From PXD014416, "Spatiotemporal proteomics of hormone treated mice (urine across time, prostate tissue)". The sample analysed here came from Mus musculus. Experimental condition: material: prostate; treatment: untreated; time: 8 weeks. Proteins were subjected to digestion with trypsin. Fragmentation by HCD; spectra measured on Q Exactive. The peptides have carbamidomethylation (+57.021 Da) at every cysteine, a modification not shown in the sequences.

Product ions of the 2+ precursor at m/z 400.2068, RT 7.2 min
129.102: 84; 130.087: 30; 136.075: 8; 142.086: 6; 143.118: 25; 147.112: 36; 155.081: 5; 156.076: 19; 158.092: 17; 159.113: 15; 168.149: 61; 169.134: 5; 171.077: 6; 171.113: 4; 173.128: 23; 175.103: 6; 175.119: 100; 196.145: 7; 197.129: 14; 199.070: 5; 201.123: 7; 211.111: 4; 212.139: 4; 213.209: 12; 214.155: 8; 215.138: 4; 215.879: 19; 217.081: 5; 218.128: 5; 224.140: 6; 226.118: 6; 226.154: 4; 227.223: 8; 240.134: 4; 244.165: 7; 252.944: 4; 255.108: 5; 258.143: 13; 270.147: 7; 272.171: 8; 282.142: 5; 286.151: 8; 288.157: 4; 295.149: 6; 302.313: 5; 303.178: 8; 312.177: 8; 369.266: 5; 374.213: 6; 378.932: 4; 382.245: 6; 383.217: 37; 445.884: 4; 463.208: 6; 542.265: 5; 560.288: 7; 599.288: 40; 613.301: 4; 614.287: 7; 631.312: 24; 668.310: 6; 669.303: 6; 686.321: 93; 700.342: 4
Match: ISSEAHR
Match confidence: almost certain
Alternatives: none close
Mods: none; Elemental formula: C32H54N12O12; Calculated mass: 798.3984 Da; Matched intensity: 38%; Backbone bonds with an ion: 6 of 6; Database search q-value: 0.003; Observed mass: 798.399 Da; Residues the ladder does not order: none
Marked peaks: 158.092 y1-NH3, 173.128 a2, 175.119 y1, 201.123 b2, 270.147 b3-H2O, 288.157 b3, 295.149 y2-NH3, 312.177 y2, 383.217 y3, 599.288 y5, 668.310 y6-H2O, 669.303 y6-NH3, 686.321 y6